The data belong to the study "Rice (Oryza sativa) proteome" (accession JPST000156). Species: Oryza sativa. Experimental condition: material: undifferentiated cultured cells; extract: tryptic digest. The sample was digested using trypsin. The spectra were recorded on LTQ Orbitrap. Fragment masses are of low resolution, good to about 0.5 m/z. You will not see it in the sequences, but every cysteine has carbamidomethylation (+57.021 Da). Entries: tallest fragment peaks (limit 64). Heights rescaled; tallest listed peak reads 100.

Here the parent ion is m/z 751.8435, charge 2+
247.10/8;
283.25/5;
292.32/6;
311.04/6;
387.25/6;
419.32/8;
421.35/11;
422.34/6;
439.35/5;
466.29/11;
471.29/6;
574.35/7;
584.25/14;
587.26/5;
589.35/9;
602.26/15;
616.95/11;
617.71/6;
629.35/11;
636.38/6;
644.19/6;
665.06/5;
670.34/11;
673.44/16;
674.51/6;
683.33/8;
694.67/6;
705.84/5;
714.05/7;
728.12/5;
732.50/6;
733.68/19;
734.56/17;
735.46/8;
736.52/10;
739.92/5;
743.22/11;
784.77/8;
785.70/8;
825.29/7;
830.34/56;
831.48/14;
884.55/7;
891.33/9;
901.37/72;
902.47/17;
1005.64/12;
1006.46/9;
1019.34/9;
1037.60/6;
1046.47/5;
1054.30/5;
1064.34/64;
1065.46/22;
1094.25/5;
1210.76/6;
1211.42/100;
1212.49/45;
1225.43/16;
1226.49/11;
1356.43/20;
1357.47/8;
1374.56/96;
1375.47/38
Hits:
1. KYFYASNYGMMK, probability 99%
Calculated monoisotopic mass: 1501.6734 Da
Mass error: -0.6 ppm
Bonds covered: 9 of 11
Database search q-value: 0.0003
Neutral mass: 1501.672 Da
Order taken from the database: S6-N7, G9-M10
Peak assignments: 292.32 b2, 421.35 b3-18, 439.35 b3, 466.29 y4, 574.35 a4, 584.25 b4-18, 602.26 b4, 629.35 y5, 673.44 b5, 674.51 b5 iso1, 830.34 y7, 831.48 y7 iso1, 901.37 y8, 902.47 y8 iso1, 1019.34 b8-18, 1037.60 b8, 1046.47 y9-18, 1064.34 y9, 1065.46 y9 iso1, 1211.42 y10, 1212.49 y10 iso1, 1225.43 b10, 1226.49 b10 iso1, 1356.43 b11, 1374.56 y11, 1375.47 y11 iso1